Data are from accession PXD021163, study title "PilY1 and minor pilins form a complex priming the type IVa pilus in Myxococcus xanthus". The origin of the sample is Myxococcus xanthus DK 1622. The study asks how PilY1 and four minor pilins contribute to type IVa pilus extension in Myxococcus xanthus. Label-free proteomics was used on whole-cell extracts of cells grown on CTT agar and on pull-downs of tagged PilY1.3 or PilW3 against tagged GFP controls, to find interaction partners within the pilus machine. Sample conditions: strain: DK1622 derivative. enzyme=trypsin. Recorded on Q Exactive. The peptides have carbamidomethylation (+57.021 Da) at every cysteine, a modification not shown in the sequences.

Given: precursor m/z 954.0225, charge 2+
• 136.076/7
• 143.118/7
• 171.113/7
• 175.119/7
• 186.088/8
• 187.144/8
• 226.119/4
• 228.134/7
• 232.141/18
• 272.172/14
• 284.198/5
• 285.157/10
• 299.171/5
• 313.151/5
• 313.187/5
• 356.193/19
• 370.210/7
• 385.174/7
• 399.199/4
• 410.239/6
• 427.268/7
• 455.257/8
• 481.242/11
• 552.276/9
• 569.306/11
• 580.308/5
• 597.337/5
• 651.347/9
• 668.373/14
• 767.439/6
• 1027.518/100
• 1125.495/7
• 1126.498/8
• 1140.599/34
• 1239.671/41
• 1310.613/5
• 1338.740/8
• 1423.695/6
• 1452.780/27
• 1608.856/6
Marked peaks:
- 143.118: a2
- 171.113: b2
- 175.119: y1
- 186.088: int(QG)
- 228.134: int(VQ)
- 232.141: y2
- 284.198: int(VLA)
- 285.157: int(VQG)
- 299.171: b3
- 313.187: int(VNV)
- 356.193: b4
- 370.210: int(GVNV)
- 399.199: int(QGVN)
- 427.268: a5
- 455.257: b5
- 552.276: b6-NH3
- 569.306: b6
- 651.347: b7-NH3
- 668.373: b7
- 767.439: b8
- 1027.518: y10
- 1140.599: y11
- 1239.671: y12
- 1338.740: y13
- 1452.780: y14
Leading candidate: AVQGVNVVIPGEVLANDGR (secure, 99%)
PTMs: none; Calculated monoisotopic mass: 1906.0272 Da; Precursor error: +1.7 ppm; Share of listed intensity explained: 79%; Backbone bonds with an ion: 10 of 18; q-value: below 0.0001; Source protein: Ig-like domain-containing protein (MXAN_5752, Q1D0D4); Neutral mass: 1906.030 Da; Residues the ladder does not order: A1-V2, P10-D17